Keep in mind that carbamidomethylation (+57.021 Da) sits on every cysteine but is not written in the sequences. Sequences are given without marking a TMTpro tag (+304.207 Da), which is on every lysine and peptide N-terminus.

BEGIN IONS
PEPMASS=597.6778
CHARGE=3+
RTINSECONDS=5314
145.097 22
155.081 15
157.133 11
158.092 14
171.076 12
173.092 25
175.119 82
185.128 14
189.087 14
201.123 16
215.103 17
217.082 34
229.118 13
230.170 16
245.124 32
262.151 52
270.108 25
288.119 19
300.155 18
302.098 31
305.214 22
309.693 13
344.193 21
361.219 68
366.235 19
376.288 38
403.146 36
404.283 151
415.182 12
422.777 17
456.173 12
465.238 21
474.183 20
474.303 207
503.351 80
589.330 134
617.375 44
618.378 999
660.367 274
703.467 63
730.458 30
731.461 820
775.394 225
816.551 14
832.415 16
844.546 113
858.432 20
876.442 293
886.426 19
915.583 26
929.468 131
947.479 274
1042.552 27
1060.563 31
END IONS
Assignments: 175.12 (y1); 262.15 (y2); 361.22 (y3); 474.30 (y4); 589.33 (y5); 660.37 (y6); 775.39 (y7); 876.44 (y8); 947.48 (y9); 1060.56 (y10); 404.28 (b1); 503.35 (b2); 618.38 (b3); 731.46 (b4); 844.55 (b5); 915.58 (b6); 158.09 (y1-NH3); 245.12 (y2-NH3); 344.19 (y3-NH3); 858.43 (y8-H2O); 929.47 (y9-H2O); 465.24 (y9-H2O^2); 1042.55 (y10-H2O); 376.29 (a1); 703.47 (a4); 816.55 (a5); 145.10 (int(AT-CO)); 155.08 (int(AT-H2O)); 157.13 (int(LA-CO)); 173.09 (int(AT)); 185.13 (int(LA)); 189.09 (int(TD-CO)); 201.12 (int(DL-CO)); 215.10 (int(VD)); 217.08 (int(TD)); 229.12 (int(DL)); 270.11 (int(ATD-H2O)); 288.12 (int(ATD)); 300.16 (int(ADI)); 302.10 (int(DAD)); 403.15 (int(TDAD)); 415.18 (int(DADI)); 305.21 (intact tag)
Match: VVDLLATDADIVSR
Match confidence: 0.99
Also possible: none close
Modified residues: only the fixed ones | Formula: C72[13C]7H136N18[15N]2O26 | Monoisotopic mass: 1790.0110 Da | Precursor mass error: +0.3 ppm | Matched intensity: 95% | Cleavages seen: 13 of 13 | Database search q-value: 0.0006 | From protein: Adenylosuccinate synthetase isozyme 1 (Adss1, P28650) | Protein positions: 49-62 | Protein's organism: Mus musculus | Observed mass: 1790.012 Da | Order taken from the database: none

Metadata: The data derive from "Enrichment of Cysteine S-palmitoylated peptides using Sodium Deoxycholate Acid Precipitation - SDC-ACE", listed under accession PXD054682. Organisms in this study: Acyrthosiphon pisum and Mus musculus. Experimental condition: material: tissue membrane protein fraction (pooled TMT mix of six tissues); tmt channels: kidney, heart, brain, liver, brown adipose tissue, white adipose tissue (2 replicates each), tissue mixture; extract: SDC-ACE enriched de-palmitoylated peptides; method: TMTpro labelling, high pH RP fractionation, Orbitrap Exploris 480, HCD; fraction: high pH fraction 04. Proteins were digested with trypsin. The spectra were recorded with HCD fragmentation.